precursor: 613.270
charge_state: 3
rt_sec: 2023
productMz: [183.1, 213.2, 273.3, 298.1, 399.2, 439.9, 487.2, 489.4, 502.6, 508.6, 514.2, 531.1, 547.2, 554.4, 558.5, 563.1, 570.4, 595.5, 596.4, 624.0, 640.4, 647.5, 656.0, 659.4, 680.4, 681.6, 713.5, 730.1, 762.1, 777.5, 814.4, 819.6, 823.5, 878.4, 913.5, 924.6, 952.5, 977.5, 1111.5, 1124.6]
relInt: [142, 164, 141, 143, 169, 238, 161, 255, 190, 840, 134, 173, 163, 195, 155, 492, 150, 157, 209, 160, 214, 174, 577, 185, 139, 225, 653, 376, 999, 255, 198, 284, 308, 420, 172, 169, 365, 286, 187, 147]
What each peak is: b2-H2O = 183.1; b3-H2O = 298.1; y7(2+) = 439.9; y8(2+) = 489.4; y12(3+) = 508.6; b9(2+) = 531.1; y9(2+) = 563.1; y14(3+) = 570.4; y5 = 640.4; y10(2+) = 656.0; y11(2+) = 713.5; b12(2+) = 730.1; y12(2+) = 762.1; y6 = 777.5; y13(2+) = 819.6; b14-H2O(2+) = 823.5; y7 = 878.4; y8 = 977.5; y9 = 1124.6
Match: EADPDWFVTHNFM[Oxidation]GR
Probability: 0.99
Also possible: none in contention
PTMs: oxidation on M13
Chemical formula: C82H112N22O25S
Explained intensity: 65%
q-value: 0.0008
Neutral mass: 1836.788 Da

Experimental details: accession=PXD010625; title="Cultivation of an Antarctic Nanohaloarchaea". Enzyme used for proteolysis: trypsin. Which instrument? Orbitrap Fusion Lumos. Fragment m/z values are accurate only to about 0.5.